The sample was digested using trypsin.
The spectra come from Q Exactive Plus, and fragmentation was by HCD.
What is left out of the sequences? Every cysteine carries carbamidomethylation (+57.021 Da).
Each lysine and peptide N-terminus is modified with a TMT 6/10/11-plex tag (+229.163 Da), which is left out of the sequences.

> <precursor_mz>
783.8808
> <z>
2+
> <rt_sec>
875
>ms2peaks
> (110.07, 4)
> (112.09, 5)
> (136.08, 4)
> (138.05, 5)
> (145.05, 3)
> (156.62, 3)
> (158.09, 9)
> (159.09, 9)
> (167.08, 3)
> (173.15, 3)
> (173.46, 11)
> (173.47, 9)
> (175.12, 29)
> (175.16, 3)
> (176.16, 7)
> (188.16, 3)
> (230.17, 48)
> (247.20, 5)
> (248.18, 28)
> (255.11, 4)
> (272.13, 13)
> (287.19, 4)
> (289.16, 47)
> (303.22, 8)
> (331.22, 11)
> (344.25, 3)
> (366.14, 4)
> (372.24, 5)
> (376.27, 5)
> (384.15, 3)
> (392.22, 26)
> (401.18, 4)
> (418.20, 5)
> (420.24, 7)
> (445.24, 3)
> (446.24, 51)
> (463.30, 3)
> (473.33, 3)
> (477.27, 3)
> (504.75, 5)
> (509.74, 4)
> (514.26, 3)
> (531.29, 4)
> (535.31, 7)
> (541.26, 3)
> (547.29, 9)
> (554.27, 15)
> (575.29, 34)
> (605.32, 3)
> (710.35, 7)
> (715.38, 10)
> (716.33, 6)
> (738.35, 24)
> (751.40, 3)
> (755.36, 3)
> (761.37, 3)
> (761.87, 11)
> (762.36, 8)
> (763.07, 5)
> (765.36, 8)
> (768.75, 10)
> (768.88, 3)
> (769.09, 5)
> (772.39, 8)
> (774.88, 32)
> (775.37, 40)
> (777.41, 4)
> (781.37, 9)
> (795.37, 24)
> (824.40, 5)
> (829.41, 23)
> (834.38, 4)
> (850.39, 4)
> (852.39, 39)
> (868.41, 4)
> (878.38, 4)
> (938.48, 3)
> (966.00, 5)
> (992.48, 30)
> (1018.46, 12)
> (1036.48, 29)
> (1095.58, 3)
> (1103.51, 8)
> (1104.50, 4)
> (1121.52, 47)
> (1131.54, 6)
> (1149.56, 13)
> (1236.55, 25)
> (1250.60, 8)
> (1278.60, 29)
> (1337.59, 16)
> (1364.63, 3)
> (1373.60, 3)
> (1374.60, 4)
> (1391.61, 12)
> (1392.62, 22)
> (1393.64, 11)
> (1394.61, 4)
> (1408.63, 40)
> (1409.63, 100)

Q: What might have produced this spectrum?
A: TDEYGGPSLENR
Posterior probability: 99%
Lower-ranked matches: none found

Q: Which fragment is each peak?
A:
112.09  imm(R-NH3)
136.08  imm(Y)
158.09  y1-NH3
175.12  y1
230.17  cleaved tag
272.13  y2-NH3
289.16  y2
303.22  a1
331.22  b1
401.18  y3-NH3
418.20  y3
446.24  b2
514.26  y4-NH3
531.29  y4
541.26  internal-PSLEN
547.29  a3
575.29  b3
710.35  a4
715.38  y6
738.35  b4
755.36  y7-NH3
772.39  y7
774.88  precursor-H2O²⁺
775.37  precursor-NH3²⁺
795.37  b5
824.40  a6
829.41  y8
834.38  b6-H2O
852.39  b6
992.48  y9
1018.46  b8-H2O
1036.48  b8
1103.51  y10-H2O
1104.50  y10-NH3
1121.52  y10
1131.54  b9-H2O
1149.56  b9
1236.55  y11
1250.60  a10
1278.60  b10

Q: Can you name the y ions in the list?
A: y1, y2, y3, y4, y6, y7, y8, y9, y10 and y11.